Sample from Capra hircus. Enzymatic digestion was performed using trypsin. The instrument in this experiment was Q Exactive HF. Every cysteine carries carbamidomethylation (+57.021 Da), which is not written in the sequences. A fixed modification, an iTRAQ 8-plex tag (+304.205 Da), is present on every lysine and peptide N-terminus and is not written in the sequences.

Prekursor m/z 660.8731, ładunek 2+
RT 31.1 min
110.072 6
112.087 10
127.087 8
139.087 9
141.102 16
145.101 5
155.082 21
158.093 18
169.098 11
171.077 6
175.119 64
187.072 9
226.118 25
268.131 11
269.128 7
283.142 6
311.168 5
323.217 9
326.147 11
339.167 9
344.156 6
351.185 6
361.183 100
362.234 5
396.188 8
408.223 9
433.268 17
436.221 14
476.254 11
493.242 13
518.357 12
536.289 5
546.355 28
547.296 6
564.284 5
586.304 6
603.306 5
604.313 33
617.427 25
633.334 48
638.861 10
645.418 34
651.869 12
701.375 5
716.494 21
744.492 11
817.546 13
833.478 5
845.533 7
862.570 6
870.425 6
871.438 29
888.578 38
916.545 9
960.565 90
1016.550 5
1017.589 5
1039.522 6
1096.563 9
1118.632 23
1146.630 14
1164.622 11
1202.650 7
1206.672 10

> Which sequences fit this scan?
QLDSIVGER
Confidence: 0.85

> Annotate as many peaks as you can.
361.183  y3
960.565  b6
175.119  y1
546.355  b2
1118.632  a8
158.093  y1-17
433.268  b1
1146.630  b8
651.869  prec-18^2+
518.357  a2
112.087  Imm-R-17
344.156  y3-17
1017.589  b7

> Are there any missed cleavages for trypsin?
None present.

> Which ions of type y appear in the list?
y1 and y3.

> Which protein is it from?
Keratin, type II cytoskeletal 5 (KRT5, P13647, Homo sapiens), residues 229 to 237; it is shared, with other genes numbering 1.

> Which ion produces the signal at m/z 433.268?
What appears at m/z 433.268 is b1, namely the first residue (Q), charge 1+.